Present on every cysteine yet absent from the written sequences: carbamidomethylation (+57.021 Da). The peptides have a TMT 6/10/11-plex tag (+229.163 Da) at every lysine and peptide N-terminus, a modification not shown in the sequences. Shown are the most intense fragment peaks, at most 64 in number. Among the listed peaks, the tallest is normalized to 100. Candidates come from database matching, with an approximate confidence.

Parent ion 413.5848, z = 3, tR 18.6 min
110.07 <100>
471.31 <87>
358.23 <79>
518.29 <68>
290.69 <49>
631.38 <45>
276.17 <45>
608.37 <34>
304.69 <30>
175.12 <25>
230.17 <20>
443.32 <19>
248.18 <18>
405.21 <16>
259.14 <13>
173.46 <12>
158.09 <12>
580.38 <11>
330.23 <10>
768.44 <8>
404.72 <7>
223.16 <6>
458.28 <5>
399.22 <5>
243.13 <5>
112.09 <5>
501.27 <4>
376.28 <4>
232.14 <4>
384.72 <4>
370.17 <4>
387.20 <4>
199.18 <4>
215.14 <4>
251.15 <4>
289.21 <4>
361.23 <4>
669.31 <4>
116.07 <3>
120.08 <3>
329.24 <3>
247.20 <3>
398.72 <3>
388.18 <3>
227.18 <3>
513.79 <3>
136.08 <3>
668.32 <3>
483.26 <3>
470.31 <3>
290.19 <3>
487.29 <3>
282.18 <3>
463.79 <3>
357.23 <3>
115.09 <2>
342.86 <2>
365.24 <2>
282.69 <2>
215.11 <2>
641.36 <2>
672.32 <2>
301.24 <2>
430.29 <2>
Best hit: QIHILETR
Reliability: confident, 99%
Could also be: nothing close
Modifications: only the fixed ones | Chemical formula: C52[13C]4H96N15[15N]O15 | Monoisotopic mass: 1237.7346 Da | Precursor error: -1.6 ppm | Share of listed intensity explained: 79% | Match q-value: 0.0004 | Taxon: Homo sapiens
Interpreted peaks:
110.07  H immonium
112.09  R-NH3 immonium
158.09  y_1-NH3
175.12  y_1
199.18  internal IL-CO
215.14  internal LE-CO
223.16  internal IH-CO
227.18  internal IL
230.17  intact tag
243.13  internal LE
251.15  internal IH
259.14  y_2-NH3
276.17  y_2
304.69  b_3²⁺
330.23  a_1
358.23  b_1
361.23  b_4²⁺
384.72  y_6²⁺
387.20  y_3-H2O
388.18  y_3-NH3
405.21  y_3
443.32  a_2
471.31  b_2
501.27  y_4-NH3
518.29  y_4
580.38  a_3
608.37  b_3
631.38  y_5
768.44  y_6

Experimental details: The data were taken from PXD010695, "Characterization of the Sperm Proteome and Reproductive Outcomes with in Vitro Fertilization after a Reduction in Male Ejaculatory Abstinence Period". This one is from Homo sapiens. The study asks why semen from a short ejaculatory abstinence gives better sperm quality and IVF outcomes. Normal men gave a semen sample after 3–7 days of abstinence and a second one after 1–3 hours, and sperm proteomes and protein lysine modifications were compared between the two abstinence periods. Recorded for this sample: material: sperm from semen; clinical group: normal. Cleavage enzyme: trypsin. Instrument: Orbitrap Fusion, HCD.